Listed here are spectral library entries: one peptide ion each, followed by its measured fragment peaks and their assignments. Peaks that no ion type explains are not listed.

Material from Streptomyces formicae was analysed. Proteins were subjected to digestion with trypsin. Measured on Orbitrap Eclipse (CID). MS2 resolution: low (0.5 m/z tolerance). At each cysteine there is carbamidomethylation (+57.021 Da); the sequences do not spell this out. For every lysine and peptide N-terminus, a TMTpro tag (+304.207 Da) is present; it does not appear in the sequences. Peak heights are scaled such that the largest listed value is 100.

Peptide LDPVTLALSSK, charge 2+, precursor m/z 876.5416
418.3	7.6 b1
451.3	6.7 y1
533.3	62.2 b2
534.3	4.0 b2 isotope
538.3	7.5 y2
625.4	16.1 y3
729.5	9.0 b4
738.5	12.2 y4
809.5	13.4 y5
812.5	2.9 b5-H2O
830.4	4.1 b5
867.4	4.2 precursor-H2O++
922.5	4.0 y6
925.5	2.9 b6-H2O
943.5	7.3 b6
1014.6	12.8 b7
1023.6	13.2 y7
1127.6	13.0 b8
1201.8	2.9 y9-H2O
1214.7	5.1 b9
1219.8	100.0 y9
1220.7	11.0 y9 isotope
1283.8	3.4 b10-H2O
1334.8	13.4 y10
Conf.: near certain